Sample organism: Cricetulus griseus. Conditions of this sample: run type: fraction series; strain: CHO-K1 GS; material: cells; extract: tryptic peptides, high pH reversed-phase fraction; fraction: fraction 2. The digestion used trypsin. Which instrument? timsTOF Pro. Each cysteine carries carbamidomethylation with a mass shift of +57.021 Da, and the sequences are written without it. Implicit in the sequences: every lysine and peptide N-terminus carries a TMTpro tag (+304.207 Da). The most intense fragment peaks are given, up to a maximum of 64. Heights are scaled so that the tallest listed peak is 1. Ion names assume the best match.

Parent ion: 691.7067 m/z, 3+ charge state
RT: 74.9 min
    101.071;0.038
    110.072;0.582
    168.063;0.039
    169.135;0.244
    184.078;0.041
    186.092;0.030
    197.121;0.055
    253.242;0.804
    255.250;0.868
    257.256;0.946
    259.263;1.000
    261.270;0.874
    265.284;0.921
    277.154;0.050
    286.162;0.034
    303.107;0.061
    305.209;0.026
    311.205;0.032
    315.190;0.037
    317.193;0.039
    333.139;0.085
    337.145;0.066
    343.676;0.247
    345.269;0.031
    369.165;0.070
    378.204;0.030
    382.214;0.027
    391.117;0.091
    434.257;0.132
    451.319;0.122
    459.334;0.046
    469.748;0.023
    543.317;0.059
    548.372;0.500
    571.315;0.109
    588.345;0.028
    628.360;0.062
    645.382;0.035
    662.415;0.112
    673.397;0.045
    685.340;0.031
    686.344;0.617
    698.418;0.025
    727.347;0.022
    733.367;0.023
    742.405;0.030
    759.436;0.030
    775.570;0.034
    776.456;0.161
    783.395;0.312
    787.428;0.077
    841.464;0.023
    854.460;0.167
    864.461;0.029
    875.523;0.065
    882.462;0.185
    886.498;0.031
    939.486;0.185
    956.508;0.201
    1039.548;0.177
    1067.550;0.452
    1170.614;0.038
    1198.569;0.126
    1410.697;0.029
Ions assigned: y(1) +K (451.32), y(2) +P (548.37), y(3) +N (662.42), y(4) +N (776.46), y(5) +V (875.52), b(1) +E (434.26), b(2) +H (571.32), b(2)++ (286.16), b(3) +D (686.34), b(3)++ (343.68), b(4) +P (783.40), b(5) +V (882.46), b(6) +G (939.49), b(7) +Q (1067.55), y(3)-NH3 (645.38), y(4)-NH3 (759.44), b(2)-H2O++ (277.15), b(5)-H2O (864.46), a(2) (543.32), a(7) (1039.55), imm(Q) (101.07), imm(H) (110.07)
Putative peptide: EHDPVGQMVNNPK (prob. 99%)
Mods: only the fixed ones | Formula: C77[13C]14H147N21[15N]4O27S | Calculated monoisotopic mass: 2072.0970 Da | Precursor mass error: +0.6 ppm | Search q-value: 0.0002 | Protein: Exportin-2 (Cse1l, G3HES3) | Protein's organism: Cricetulus griseus | Measured neutral mass: 2072.098 Da | Stretches of unproven order: none